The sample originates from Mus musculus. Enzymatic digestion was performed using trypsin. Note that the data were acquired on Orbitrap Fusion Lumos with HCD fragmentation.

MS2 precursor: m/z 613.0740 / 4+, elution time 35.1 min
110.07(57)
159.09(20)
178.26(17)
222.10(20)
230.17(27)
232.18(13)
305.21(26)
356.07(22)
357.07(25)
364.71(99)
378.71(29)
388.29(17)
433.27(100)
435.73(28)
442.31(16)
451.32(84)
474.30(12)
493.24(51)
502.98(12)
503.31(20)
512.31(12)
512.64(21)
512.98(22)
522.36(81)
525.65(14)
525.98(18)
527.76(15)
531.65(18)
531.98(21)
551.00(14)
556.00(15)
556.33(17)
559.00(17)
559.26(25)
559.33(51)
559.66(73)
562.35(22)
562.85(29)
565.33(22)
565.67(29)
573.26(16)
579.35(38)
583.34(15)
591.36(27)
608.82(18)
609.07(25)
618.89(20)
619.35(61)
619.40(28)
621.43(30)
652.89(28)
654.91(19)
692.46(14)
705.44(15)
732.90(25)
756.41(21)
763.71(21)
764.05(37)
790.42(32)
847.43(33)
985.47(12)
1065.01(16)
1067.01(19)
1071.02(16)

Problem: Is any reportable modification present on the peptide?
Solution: Reportable modification: yes; a TMTpro tag on the N-terminus, carbamidomethylation on C6, carbamidomethylation on C9, a TMTpro tag on K10 and a TMTpro tag on K11.

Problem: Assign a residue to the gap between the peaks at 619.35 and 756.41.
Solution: The two peaks differ by 137.06; this matches histidine (H), residue mass 137.06.

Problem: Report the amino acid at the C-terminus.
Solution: Lysine, written K.

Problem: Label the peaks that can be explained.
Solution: 451.32 = y1 | 442.31 = y2^2 | 579.35 = y4^2 | 652.89 = y5^2 | 732.90 = y6^2 | 790.42 = y7^2 | 847.43 = y8^2 | 433.27 = b1 | 619.35 = b2 | 756.41 = b3 | 378.71 = b3^2 | 435.73 = b4^2 | 985.47 = b5 | 493.24 = b5^2 | 573.26 = b6^2 | 591.36 = a2 | 608.82 = precursor-NH3^4 | 110.07 = Imm-H | 159.09 = Imm-W | 305.21 = whole tag | 609.07 = precursor-NH3^4 13C

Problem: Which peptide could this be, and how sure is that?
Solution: [+304.2071]-QWHNDC[+57.0215]FNC[+57.0215]K[+304.2071]K[+304.2071]
How sure: firm, 99%

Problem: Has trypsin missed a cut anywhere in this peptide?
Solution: Missed cleavage count: 1; located after K10.